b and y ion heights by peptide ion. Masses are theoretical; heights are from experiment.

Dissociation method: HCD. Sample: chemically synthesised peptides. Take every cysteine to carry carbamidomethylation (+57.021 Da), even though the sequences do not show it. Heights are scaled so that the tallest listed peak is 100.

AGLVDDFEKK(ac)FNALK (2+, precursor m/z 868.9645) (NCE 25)
147.1128 38 y1
242.1499 81 b3
260.1969 38 y2
331.2340 27 y3
341.2183 31 b4
445.2769 30 y4
456.2453 22 b5
571.2722 25 b6
573.2955 4 b10^2
583.8320 7 y9^2
592.3453 37 y5
641.3455 41 y10^2
646.8297 4 b11^2
698.8590 58 y11^2
703.8512 36 b12^2
718.3406 13 b7
739.3698 100 b13^2
748.3932 79 y12^2
762.4509 43 y6
795.9117 20 b14^2
804.9352 42 y13^2
833.4460 25 y14^2
847.3832 25 b8
890.5458 47 y7
975.4782 11 b9
1019.5884 31 y8
1145.5837 22 b10
1166.6569 38 y9
1281.6837 31 y10
1292.6521 20 b11
1396.7107 66 y11
1406.6951 11 b12
1477.7322 22 b13
1495.7792 8 y12
1590.8163 20 b14

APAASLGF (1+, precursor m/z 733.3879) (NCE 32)
166.0863 11 y1
169.0972 38 b2
223.1077 10 y2
240.1343 100 b3
311.1714 51 b4
336.1918 9 y3
398.2034 30 b5
511.2875 22 b6
568.3090 13 b7
662.3508 12 y7

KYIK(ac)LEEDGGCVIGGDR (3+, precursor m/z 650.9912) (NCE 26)
175.1190 7 y1
259.1401 7 y5^2
308.6743 1 y6^2
347.1674 9 y3
388.6896 4 y7^2
404.1888 90 y4
405.2496 8 b3
517.2729 100 y5
559.7900 2 b9^2
567.7458 1 y11^2
575.3552 17 b4
588.3008 6 b10^2
616.3413 38 y6
668.3161 13 b11^2
688.4392 24 b5
717.8503 6 b12^2
776.3719 13 y7
817.4818 12 b6
833.3934 10 y8
890.4149 12 y9
946.5244 9 b7
1005.4418 9 y10
1061.5514 8 b8
1118.5729 5 b9
1134.4844 5 y11
1175.5942 14 b10
1335.6249 15 b11
1434.6934 8 b12

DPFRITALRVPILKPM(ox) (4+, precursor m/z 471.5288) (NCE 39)
166.0532 12 y1
213.0870 3 b2
258.6319 5 b4^2
263.1060 100 y2
357.7146 3 y6^2
391.2010 9 y3
485.2993 1 y8^2
504.2850 12 y4
508.6533 6 y13^3
516.2565 8 b4
535.8089 6 b9^2
541.8414 6 y9^2
557.6761 43 y14^3
577.3599 11 y10^2
585.3431 3 b10^2
590.0270 9 y15^3
617.3691 2 y5
627.8838 7 y11^2
629.3406 2 b5
684.4258 2 y12^2
714.4219 5 y6

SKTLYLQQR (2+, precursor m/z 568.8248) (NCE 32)
175.1190 7 y1
216.1343 54 b2
303.1775 4 y2
317.1819 14 b3
430.2660 6 b4
431.2361 11 y3
525.3087 6 y8^2
544.3202 26 y4
593.3293 2 b5
707.3835 53 y5
820.4676 45 y6
921.5153 100 y7

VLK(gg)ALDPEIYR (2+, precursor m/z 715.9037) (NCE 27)
175.1190 5 y1
213.1598 8 b2
338.1823 9 y2
451.2664 5 y3
455.2976 52 b3
526.3348 18 b4
580.3090 1 y4
609.8275 95 y9^2
639.4188 15 b5
666.3695 29 y10^2
677.3617 99 y5
754.4457 18 b6
792.3887 42 y6
905.4727 51 y7
976.5098 100 y8
980.5411 1 b8
1093.6252 3 b9
1218.6477 21 y9
1256.6885 1 b10

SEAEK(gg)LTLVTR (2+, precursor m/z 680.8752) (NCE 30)
175.1190 14 y1
217.0819 44 b2
276.1666 30 y2
288.1190 21 b3
375.2350 29 y3
417.1616 11 b4
472.7980 21 y7^2
488.3191 29 y4
537.3193 11 y8^2
572.8379 40 y9^2
589.3668 75 y5
659.2995 12 b5
702.4509 100 y6
772.3835 11 b6
873.4312 5 b7
944.5887 48 y7
986.5153 5 b8
1073.6313 27 y8
1085.5837 4 b9
1144.6685 33 y9

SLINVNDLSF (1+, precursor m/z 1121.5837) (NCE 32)
201.1234 76 b2
253.1183 10 y2
314.2074 51 b3
366.2024 6 y3
428.2504 100 b4
527.3188 70 b5
595.2722 11 y5
641.3617 10 b6
694.3406 13 y6
756.3887 32 b7
869.4727 13 b8
921.4677 7 y8

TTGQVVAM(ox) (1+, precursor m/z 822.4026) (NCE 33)
166.0532 47 y1
203.1026 46 b2
237.0903 80 y2
336.1588 30 y3
388.1827 100 b4
435.2272 14 y4
487.2511 90 b5
586.3195 22 b6
657.3566 8 b7

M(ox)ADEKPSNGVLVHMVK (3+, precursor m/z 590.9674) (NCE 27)
147.1128 17 y1
219.0798 33 b2
246.1812 8 y2
334.1067 8 b3
363.7202 25 y6^2
377.2217 12 y3
413.2544 8 y7^2
441.7651 8 y8^2
463.1493 8 b4
473.7004 29 b9^2
514.2806 25 y4
523.2346 25 b10^2
579.7766 12 b11^2
590.8290 58 y11^2
613.3490 42 y5
654.8765 17 y12^2
697.8403 12 b13^2
719.3978 25 y13^2
726.4331 100 y6
763.3605 12 b14^2
776.9113 96 y14^2
812.4298 50 y15^2
825.5015 8 y7
882.5229 12 y8
946.3935 21 b9
1045.4619 8 b10
1180.6506 12 y11

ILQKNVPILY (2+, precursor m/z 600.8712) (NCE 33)
182.0812 59 y1
227.1754 28 b2
295.1652 90 y2
348.7238 4 b6^2
355.2340 12 b3
397.2502 43 b7^2
408.2493 1 y3
453.7922 6 b8^2
483.3289 6 b4
505.3021 29 y4
510.3342 2 b9^2
597.3719 17 b5
604.3705 2 y5
696.4403 87 b6
793.4930 25 b7
846.5084 10 y7
906.5771 100 b8
974.5670 12 y8
1019.6612 12 b9
1087.6510 4 y9